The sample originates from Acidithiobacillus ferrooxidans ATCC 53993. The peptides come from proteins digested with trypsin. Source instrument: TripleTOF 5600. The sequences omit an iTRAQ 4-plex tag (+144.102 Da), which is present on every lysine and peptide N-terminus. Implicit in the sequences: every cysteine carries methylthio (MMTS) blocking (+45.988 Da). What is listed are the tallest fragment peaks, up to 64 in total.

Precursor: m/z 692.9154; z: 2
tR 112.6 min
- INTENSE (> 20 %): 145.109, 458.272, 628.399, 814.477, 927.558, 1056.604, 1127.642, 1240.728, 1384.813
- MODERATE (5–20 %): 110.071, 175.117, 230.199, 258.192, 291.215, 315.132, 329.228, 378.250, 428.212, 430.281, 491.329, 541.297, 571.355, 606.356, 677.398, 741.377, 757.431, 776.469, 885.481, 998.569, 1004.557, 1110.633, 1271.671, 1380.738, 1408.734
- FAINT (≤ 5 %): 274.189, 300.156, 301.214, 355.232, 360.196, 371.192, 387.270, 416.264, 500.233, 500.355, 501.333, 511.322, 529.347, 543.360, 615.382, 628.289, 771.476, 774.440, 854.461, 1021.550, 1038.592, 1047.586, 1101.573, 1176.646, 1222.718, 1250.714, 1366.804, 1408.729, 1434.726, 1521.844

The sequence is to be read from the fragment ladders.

Precursor m/z 692.9154 at 2+ works out to 1383.816 Da neutral mass.

y series read C-terminus first; origin at water plus a proton (19.018):
y1 175.117: +156.099 = R
y2 274.189: +99.072 = V
y3 387.270: +113.081 = L/I
y4 500.355: +113.085 = L/I
y 814.477: +314.122 = a gap that fits Q + W (order open)
y 927.558: +113.081 = L/I
y 1056.604: +129.046 = E
y 1127.642: +71.038 = A
MH+ minus the last y ion: 257.18 = L/I with the terminal +144.10

Here is the b series, read from the N-terminus and starting from a proton (1.007):
b1 258.192: +257.185 = L/I with the terminal +144.10
b2 329.228: +71.036 = A
b3 458.272: +129.044 = E
b4 571.355: +113.083 = L/I
b 757.431: +186.076 = a gap that fits W, or A + D, or E + G (order open)
b 885.481: +128.050 = Q
b 998.569: +113.088 = L/I
MH+ minus water minus the last b ion: 368.24 = an unassigned stretch

Result: LAEL<gap 186.076>QLLVR, incomplete where a mass is shown. Read L as L or I.

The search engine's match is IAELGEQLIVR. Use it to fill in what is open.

- GE: calculated 186.064, observed 186.076
Peptide mass: 1383.821 Da (calculated).

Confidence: secure, 99%
Peak assignments:
175.117	y1
274.189	y2
387.270	y3
500.355	y4
814.477	y7
927.558	y8
1056.604	y9
1127.642	y10
258.192	b1
329.228	b2
458.272	b3
571.355	b4
757.431	b6
885.481	b7
998.569	b8
1038.592	y9-H2O
1110.633	y10-NH3
230.199	a1
430.281	a3
543.360	a4
300.156	int(ELG)
315.132	int(GEQ)
355.232	int(QLI)
371.192	int(EQL)
428.212	int(LGEQ)
145.109	whole tag
Another precursor seems to contribute: NTPEEKGGIGHIQLPMVADLSK, charge 4, m/z 692.39; its peaks: y1 291.215, y3 491.329, y4 606.356, y5 677.398, y8 1004.557, b8 1101.573, b11 1408.734